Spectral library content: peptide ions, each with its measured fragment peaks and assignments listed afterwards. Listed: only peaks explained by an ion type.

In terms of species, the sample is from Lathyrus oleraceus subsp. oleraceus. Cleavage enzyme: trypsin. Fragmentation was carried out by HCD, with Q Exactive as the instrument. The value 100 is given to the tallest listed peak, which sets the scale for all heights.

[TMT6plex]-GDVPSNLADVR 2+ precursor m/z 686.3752
1098.563 / 7 [b9]
983.535 / 2 [b8]
970.529 / 11 [y9]
912.496 / 3 [b7]
871.465 / 6 [y8]
799.414 / 15 [b6]
781.405 / 2 [b6-H2O]
771.422 / 2 [a6]
667.361 / 2 [b5-H2O]
598.338 / 1 [b4]
598.283 / 4 [internal PSNLAD]
501.287 / 26 [b3]
483.257 / 1 [internal PSNLA]
473.293 / 9 [a3]
412.218 / 4 [internal PSNL]
402.218 / 64 [b2]
389.213 / 2 [y3]
372.188 / 2 [y3-NH3]
299.135 / 6 [internal PSN]
287.191 / 5 [b1]
281.124 / 3 [internal PSN-H2O]
274.187 / 100 [y2]
259.197 / 2 [a1]
257.160 / 9 [y2-NH3]
256.177 / 2 [y2-H2O]
230.170 / 21 [intact tag]
228.134 / 2 [internal NL]
215.103 / 1 [internal DV]
187.108 / 4 [internal DV-CO]
185.092 / 2 [internal PS]
175.119 / 35 [y1]
167.081 / 2 [internal PS-H2O]
158.092 / 8 [y1-NH3]
112.087 / 3 [R-NH3 immonium]
Match confidence: 99%

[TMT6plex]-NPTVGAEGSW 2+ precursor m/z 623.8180
955.509 / 6 [b8]
898.485 / 8 [b7]
870.491 / 4 [a7]
769.440 / 27 [b6]
741.445 / 13 [a6]
698.403 / 73 [b5]
641.381 / 30 [b4]
613.387 / 20 [a4]
542.313 / 61 [b3]
524.303 / 23 [b3-H2O]
514.319 / 17 [a3]
441.266 / 12 [b2]
344.213 / 100 [b1]
331.140 / 12 [y3-H2O]
316.218 / 24 [a1]
292.129 / 20 [y2]
274.118 / 7 [y2-H2O]
258.108 / 7 [internal GAE]
230.170 / 66 [intact tag]
205.097 / 63 [y1]
201.087 / 8 [internal AE]
199.108 / 4 [internal PT]
187.071 / 5 [internal EG]
181.097 / 4 [internal PT-H2O]
169.061 / 5 [internal EG-H2O]
159.092 / 44 [W immonium]
145.061 / 4 [internal GS]
Match confidence: 99%

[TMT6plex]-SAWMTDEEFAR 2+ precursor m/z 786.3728
1184.509 / 5 [y9]
1179.518 / 4 [b8]
1050.473 / 8 [b7]
921.433 / 9 [b6]
705.359 / 6 [b4]
651.310 / 16 [y5]
574.320 / 17 [b3]
546.324 / 8 [a3]
522.267 / 11 [y4]
393.224 / 12 [y3]
388.239 / 16 [b2]
376.196 / 4 [y3-NH3]
360.245 / 7 [a2]
317.202 / 22 [b1]
289.207 / 12 [a1]
230.170 / 100 [intact tag]
229.130 / 5 [y2-NH3]
175.119 / 39 [y1]
158.092 / 13 [y1-NH3]
120.081 / 15 [F immonium]
Match confidence: 99%

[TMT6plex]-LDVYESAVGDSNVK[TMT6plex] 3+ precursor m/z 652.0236
1007.524 / 18 [b7]
989.522 / 9 [b7-H2O]
979.532 / 5 [a7]
947.541 / 5 [y7]
936.488 / 20 [b6]
918.478 / 28 [b6-H2O]
849.457 / 31 [b5]
848.468 / 26 [y6]
831.445 / 5 [b5-H2O]
830.454 / 6 [y6-H2O]
821.460 / 4 [a5]
791.446 / 7 [y5]
720.413 / 51 [b4]
692.416 / 9 [a4]
676.417 / 17 [y4]
659.392 / 4 [y4-NH3]
589.388 / 14 [y3]
572.362 / 3 [y3-NH3]
557.349 / 81 [b3]
529.355 / 10 [a3]
475.344 / 26 [y2]
458.281 / 71 [b2]
376.275 / 100 [y1]
343.255 / 10 [b1]
315.259 / 5 [a1]
230.170 / 71 [intact tag]
217.082 / 3 [internal ES]
202.082 / 6 [internal SN]
199.071 / 14 [internal ES-H2O]
173.056 / 3 [internal GD]
171.113 / 4 [internal AV]
136.076 / 59 [Y immonium]
Match confidence: 99%